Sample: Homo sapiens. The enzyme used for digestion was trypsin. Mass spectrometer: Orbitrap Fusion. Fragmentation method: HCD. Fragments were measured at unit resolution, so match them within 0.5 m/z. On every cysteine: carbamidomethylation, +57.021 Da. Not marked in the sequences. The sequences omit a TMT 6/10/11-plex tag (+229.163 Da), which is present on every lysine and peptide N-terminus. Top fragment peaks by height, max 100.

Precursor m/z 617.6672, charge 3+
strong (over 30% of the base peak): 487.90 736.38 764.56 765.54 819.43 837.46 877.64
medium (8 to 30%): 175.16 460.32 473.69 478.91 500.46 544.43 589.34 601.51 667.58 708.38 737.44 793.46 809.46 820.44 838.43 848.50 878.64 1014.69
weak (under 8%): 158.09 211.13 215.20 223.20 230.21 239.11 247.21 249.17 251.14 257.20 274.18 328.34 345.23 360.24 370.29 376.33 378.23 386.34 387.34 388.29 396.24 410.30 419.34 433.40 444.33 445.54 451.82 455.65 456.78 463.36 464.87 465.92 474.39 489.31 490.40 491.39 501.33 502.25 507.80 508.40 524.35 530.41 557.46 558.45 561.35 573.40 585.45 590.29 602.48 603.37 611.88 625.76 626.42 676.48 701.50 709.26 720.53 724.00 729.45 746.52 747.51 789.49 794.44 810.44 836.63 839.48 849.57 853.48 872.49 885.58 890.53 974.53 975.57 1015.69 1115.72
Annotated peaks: {"175.16": "y1", "274.18": "y2", "387.34": "y3", "500.46": "y4", "601.51": "y5", "764.56": "y6", "877.64": "y7", "1014.69": "y8", "1115.72": "y9", "558.45": "y9^2", "345.23": "b1", "460.32": "b2", "589.34": "b3", "736.38": "b4", "837.46": "b5", "974.53": "b6", "487.90": "b6^2", "544.43": "b7^2", "789.49": "b11^2", "257.20": "y2-NH3", "370.29": "y3-NH3", "819.43": "b5-H2O", "478.91": "b6-H2O^2", "667.58": "b9-H2O^2", "561.35": "a3", "708.38": "a4", "809.46": "a5", "501.33": "y4 13C", "590.29": "b3 13C", "602.48": "y5 13C", "737.44": "b4 13C", "765.54": "y6 13C", "820.44": "b5-H2O 13C", "838.43": "b5 13C", "878.64": "y7 13C", "975.57": "b6 13C", "1015.69": "y8 13C"}
Leading candidate: DDEFTHLYTLIVR
ID confidence: near certain
Competing matches: none found
Molecular formula: C82[13C]4H132N19[15N]O25
Error: +1.1 ppm
Explained intensity: 71%
Backbone bonds with an ion: 12 of 12
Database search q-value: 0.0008
Protein match: Calreticulin (CALR, P27797)
Location: 165-177
Measured neutral mass: 1849.980 Da